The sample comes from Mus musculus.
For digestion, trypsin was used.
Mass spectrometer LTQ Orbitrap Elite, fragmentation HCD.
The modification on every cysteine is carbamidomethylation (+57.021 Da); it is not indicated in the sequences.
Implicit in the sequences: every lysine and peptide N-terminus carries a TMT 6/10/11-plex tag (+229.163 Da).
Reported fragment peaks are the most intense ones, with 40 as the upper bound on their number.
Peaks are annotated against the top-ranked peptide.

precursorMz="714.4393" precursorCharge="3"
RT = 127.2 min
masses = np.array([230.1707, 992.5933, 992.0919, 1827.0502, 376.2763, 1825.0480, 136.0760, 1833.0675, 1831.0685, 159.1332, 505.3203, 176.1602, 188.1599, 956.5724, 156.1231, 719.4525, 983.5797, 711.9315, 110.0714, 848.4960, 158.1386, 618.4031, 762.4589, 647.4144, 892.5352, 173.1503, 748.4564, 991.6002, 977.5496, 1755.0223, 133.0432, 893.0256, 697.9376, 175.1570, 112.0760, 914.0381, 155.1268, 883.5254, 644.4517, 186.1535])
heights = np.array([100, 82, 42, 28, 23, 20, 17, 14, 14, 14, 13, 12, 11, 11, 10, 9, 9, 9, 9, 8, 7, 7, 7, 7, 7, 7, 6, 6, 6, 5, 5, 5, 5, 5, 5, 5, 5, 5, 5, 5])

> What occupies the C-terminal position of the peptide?
Lysine, symbol K.

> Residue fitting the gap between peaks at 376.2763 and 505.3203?
The gap comes to 129.0440. The residue that fits is glutamate (E), residue mass 129.0426.

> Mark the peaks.
376.2763 [y1]; 505.3203 [y2]; 618.4031 [y3]; 719.4525 [y4]; 848.4960 [y5]; 977.5496 [y6]; 644.4517 [b2]; 647.4144 [b5 2+]; 711.9315 [b6 2+]; 762.4589 [b7 2+]; 883.5254 [b9 2+]; 136.0760 [imm. Y]; 230.1707 [tag ion]

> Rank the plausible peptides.
GKYKEETIEK, probability 99%

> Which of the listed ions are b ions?
b2, b5, b6, b7 and b9.

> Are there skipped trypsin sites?
Cleavage was missed after K2 and K4, for a total of 2.

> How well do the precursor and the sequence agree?
The calculated m/z comes out at 714.4378, for an error of +2.1 ppm.

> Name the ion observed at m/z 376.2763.
That peak, m/z 376.2763, is y1: the last residue (K), charge 1+.